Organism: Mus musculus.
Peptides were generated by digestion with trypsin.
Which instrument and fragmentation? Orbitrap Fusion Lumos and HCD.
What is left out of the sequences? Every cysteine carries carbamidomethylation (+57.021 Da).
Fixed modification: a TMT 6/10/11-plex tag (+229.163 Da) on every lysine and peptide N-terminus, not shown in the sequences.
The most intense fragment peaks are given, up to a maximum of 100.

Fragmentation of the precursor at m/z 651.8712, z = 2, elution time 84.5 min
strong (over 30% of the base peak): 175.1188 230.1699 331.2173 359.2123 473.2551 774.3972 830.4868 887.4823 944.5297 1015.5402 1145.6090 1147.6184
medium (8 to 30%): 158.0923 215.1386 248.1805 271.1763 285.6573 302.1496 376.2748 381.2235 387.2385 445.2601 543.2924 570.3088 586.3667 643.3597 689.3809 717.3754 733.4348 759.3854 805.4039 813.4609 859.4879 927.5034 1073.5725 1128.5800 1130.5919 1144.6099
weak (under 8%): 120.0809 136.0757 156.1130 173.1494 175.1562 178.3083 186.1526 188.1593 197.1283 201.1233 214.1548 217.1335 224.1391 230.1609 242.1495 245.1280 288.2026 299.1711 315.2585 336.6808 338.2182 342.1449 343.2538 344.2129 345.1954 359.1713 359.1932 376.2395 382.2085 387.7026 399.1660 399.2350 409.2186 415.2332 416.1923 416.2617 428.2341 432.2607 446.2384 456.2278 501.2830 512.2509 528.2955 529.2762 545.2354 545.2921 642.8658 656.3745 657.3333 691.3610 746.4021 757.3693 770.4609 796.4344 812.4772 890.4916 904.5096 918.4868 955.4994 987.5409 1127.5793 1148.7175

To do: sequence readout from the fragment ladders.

The precursor ion (m/z 651.8712, charge 2+) has a neutral mass of 1301.728 Da.

y ions read from the C-terminal end; the starting point is water plus a proton (19.018):
y1 175.1188: +156.1010 = R
y2 288.2026: +113.0838 = L/I
y3 416.2617: +128.0591 = Q
y5 586.3667: +170.1050 = a gap that fits A + V, or G + L/I (order open)
y6 733.4348: +147.0681 = F
y7 830.4868: +97.0520 = P
y8 944.5297: +114.0429 = N
MH+ - last y ion: 358.21 = E with the terminal +229.16

b ions: N-terminus first, starting mass one proton (1.007):
b1 359.2123: +358.2050 = E with the terminal +229.16
b2 473.2551: +114.0428 = N
b3 570.3088: +97.0537 = P
b4 717.3754: +147.0666 = F
b5 774.3972: +57.0218 = G
b6 887.4823: +113.0851 = L/I
b7 1015.5402: +128.0579 = Q
From the end of the b ladder to the whole peptide (MH+, less water): 269.18 = a gap that fits L/I + R (order open)

So the match is ENPFGIQIR, and its mass works out to 1301.729 Da. Telling L from I takes more than these masses.

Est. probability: 99%
Fragment annotation: b5 774.3972, b2 473.2551, cleaved tag 230.1699, y7 830.4868, y8 944.5297, b1 359.2123, y1 175.1188, b6 887.4823, a1 331.2173, b7 1015.5402, b4 717.3754, a6 859.4879, a2 445.2601, y5 586.3667, p-17^2 643.3597, y1-17 158.0923, a4 689.3809, y7-17 813.4609, y8-17 927.5034, y6 733.4348, internal PFG 302.1496, b3 570.3088, y2-17 271.1763, internal PFGIQ 543.2924, internal IQ 242.1495, y2 288.2026, internal GIQ 299.1711, y3-17 399.2350, a7 987.5409, internal PFGI 415.2332, internal IQ-28 214.1548, a5 746.4021, b2-17 456.2278, y3 416.2617, internal NPF 359.1713, p-18^2 642.8658, internal PF-28 217.1335, internal NPFG 416.1923, internal PF 245.1280, b5-17 757.3693, internal FGIQ 446.2384, internal PFGIQI 656.3745, F immonium 120.0809